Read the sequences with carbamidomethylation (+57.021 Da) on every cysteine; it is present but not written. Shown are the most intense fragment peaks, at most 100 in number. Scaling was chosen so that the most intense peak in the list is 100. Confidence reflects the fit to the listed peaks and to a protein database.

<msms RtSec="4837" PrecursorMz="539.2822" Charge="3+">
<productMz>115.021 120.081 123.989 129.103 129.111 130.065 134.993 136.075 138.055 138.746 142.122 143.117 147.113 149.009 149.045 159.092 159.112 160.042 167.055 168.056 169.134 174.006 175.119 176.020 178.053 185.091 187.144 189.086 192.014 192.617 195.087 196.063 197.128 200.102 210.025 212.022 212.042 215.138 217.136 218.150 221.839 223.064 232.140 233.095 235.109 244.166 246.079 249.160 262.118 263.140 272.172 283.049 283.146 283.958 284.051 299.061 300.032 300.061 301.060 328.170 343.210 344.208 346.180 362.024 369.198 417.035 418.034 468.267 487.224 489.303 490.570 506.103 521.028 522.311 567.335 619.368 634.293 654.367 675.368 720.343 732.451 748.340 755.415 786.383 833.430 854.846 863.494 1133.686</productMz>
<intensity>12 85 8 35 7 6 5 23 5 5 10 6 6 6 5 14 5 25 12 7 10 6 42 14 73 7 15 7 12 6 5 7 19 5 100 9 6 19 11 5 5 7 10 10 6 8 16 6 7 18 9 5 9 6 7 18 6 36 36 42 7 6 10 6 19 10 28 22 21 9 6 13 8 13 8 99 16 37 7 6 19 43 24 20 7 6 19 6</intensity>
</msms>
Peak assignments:
120.081  F immonium
175.119  y1
235.109  b5-H2O²⁺
369.198  y3
468.267  y4
487.224  b5
567.335  y5
634.293  b6
654.367  y6
720.343  a7
748.340  b7
755.415  y7
Plausible peptides:
1) RGSGEFNLTSVVGHR | secure, 99%
Molecular formula: C68H110N24O22 | Monoisotopic mass: 1614.8227 Da | Share of listed intensity explained: 23% | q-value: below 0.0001 | Taxon: Leishmania tarentolae | Measured neutral mass: 1614.825 Da | Order taken from the database: R1-E5, G13-H14

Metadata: Organisms in this study: Leishmania tarentolae and Trypanosoma cruzi cruzi. The protease here was trypsin. The measurements used Q Exactive as the mass spectrometer and HCD for fragmentation.